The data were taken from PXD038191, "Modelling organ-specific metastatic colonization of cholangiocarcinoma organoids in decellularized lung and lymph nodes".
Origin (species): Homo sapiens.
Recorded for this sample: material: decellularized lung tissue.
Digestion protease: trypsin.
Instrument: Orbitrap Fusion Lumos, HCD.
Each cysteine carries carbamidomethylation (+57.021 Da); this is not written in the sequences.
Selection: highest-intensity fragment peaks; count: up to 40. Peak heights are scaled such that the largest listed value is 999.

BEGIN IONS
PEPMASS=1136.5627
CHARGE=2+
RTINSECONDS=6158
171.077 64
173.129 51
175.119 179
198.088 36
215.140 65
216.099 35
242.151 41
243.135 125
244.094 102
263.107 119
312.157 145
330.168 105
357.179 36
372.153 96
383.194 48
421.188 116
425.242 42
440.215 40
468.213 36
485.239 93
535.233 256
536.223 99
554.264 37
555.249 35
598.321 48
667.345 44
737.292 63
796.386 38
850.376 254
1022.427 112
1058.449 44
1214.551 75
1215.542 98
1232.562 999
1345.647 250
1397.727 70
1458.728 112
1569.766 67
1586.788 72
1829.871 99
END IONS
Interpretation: IESIN[Deamidated]QQLLPLGN[Deamidated]ISDNMDR (medium, 65%); or IESINQ[Deamidated]QLLPLGN[Deamidated]ISDNMDR (very low, 25%)
Localization is not certain.
Taxon: Homo sapiens
Measured neutral mass: 2271.111 Da
What each peak is under the best match: [(1232.562, "y11"), (535.233, "y4"), (850.376, "y7"), (1345.647, "y12"), (175.119, "y1"), (312.157, "b3-H2O"), (243.135, "b2"), (421.188, "y3"), (1022.427, "y9"), (1458.728, "y13"), (330.168, "b3"), (244.094, "internal N[Deamidated]Q"), (1829.871, "y16"), (1215.542, "y11-NH3"), (372.153, "internal N[Deamidated]QQ"), (485.239, "internal IN[Deamidated]QQ"), (1214.551, "y11-H2O"), (1586.788, "y14"), (1569.766, "y14-NH3"), (215.140, "a2"), (737.292, "y6"), (383.194, "internal PLGN[Deamidated]"), (425.242, "b4-H2O"), (242.151, "internal QL"), (796.386, "b7-H2O"), (357.179, "internal IN[Deamidated]Q"), (216.099, "internal N[Deamidated]Q-CO")]